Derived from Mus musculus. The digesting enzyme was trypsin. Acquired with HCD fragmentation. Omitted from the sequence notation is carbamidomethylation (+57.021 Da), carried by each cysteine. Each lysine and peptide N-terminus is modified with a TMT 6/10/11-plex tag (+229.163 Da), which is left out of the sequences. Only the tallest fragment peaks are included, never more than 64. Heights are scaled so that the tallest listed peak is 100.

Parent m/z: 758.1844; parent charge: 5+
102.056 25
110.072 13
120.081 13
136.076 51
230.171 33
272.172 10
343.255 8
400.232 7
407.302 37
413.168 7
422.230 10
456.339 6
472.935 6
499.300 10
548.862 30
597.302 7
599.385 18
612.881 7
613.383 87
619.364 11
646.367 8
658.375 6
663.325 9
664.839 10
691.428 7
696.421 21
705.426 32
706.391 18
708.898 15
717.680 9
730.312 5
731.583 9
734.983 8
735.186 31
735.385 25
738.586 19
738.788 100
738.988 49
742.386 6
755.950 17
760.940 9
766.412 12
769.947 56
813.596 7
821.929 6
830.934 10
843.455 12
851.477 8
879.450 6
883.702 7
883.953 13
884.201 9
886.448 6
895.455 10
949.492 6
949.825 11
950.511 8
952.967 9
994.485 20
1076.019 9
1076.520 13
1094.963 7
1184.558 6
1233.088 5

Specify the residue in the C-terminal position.
That is aspartate (D).

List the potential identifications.
#1 LLKPGEEPSEYT[Phospho]DEEDTKDHSKQD	strong, 95%

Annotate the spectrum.
y3 (619.364); y4 (706.391); y5 (843.455); y5^2 (422.230); y7^2 (658.375); y8^2 (708.898); y8^3 (472.935); y9^2 (766.412); y10^2 (830.934); y11^2 (895.455); y11^3 (597.302); y12^2 (952.967); b1 (343.255); b2 (456.339); b3 (813.596); b3^2 (407.302); b6^2 (548.862); b7^2 (613.383); b9^2 (705.426); b10^2 (769.947); b11^2 (851.477); y10-18^2 (821.929); y11-18^2 (886.448); y13-98^2 (994.485); y14-98^2 (1076.019); b9-18^2 (696.421); b10-18^2 (760.940); b13-98^2 (950.511); parent-98^5 (738.586); PGEE internal (413.168); E immonium (102.056); H immonium (110.072); Y immonium (136.076); tag ion (230.171); y14-98^2+i (1076.520)

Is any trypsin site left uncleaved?
Missed after K18 and K22; count 2.

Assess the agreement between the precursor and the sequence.
The m/z calculates to 758.1812, so the error is +4.2 ppm.

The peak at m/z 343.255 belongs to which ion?
The ion b1 accounts for m/z 343.255: the first residue (L), charge 1+.

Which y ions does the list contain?
y3, y4, y5, y7, y8, y9, y10, y11 and y12.